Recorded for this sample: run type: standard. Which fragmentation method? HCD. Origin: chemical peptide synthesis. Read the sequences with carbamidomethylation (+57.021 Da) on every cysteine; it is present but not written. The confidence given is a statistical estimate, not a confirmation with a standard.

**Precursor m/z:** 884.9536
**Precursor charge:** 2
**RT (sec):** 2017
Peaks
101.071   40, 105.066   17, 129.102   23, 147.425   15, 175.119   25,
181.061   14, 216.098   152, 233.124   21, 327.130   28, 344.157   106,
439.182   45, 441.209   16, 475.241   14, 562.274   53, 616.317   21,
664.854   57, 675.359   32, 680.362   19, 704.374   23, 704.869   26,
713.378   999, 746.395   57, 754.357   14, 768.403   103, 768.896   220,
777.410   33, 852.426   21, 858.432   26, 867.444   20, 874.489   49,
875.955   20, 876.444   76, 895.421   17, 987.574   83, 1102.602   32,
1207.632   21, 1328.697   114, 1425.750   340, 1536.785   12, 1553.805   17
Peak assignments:
713.378 → y12 2+
1425.750 → y12
768.896 → y13-NH3 2+
216.098 → b2
1328.697 → y11
344.157 → b3
768.403 → y13-H2O 2+
987.574 → y8
876.444 → precursor-NH3 2+
746.395 → y6
664.854 → y11 2+
562.274 → y4
874.489 → y7
439.182 → internal-PPED
101.071 → immonium Q
777.410 → y13 2+
675.359 → y5
1102.602 → y9
327.130 → b3-NH3
704.869 → y12-NH3 2+
175.119 → y1
704.374 → y12-H2O 2+
1207.632 → b11
875.955 → precursor-H2O 2+
680.362 → internal-PPEDIK
895.421 → b8
1553.805 → y13
441.209 → b4
475.241 → y3
1536.785 → y13-NH3
Ranking:
  SQQPPEDIKALSWNR (prob. 99%)
Modifications: none; Error: +1.3 ppm; Explained intensity: 94%; Order taken from the database: S1-Q2, P5-E6, W13-N14